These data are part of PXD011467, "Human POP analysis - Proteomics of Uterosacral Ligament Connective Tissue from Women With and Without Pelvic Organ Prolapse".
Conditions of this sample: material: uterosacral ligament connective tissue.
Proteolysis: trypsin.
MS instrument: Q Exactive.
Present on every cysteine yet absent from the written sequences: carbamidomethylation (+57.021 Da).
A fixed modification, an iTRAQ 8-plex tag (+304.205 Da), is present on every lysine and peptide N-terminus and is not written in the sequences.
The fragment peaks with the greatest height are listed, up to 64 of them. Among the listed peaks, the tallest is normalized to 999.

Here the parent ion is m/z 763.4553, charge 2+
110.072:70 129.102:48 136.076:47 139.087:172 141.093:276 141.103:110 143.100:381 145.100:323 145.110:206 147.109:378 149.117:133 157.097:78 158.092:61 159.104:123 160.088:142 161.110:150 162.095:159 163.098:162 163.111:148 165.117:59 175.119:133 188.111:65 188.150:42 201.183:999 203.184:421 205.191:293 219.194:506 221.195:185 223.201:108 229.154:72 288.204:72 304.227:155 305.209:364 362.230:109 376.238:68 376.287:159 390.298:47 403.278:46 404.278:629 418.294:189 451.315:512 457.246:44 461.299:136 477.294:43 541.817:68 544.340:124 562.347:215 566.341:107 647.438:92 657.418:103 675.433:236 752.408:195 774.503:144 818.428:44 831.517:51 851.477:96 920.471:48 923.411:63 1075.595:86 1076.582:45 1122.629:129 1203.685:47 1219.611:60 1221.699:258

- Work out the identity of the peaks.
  [(451.315, "y1"), (566.341, "y2"), (752.408, "y4"), (851.477, "y5"), (1122.629, "y8"), (404.278, "b1"), (461.299, "b2"), (562.347, "b3"), (675.433, "b4"), (774.503, "b5"), (831.517, "b6"), (1075.595, "b8"), (544.340, "b3-H2O"), (657.418, "b4-H2O"), (376.287, "a1"), (647.438, "a4"), (305.209, "tag ion")]

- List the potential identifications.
  VGTLVGEDK (0.99)

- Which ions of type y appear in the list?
  y1, y2, y4, y5 and y8.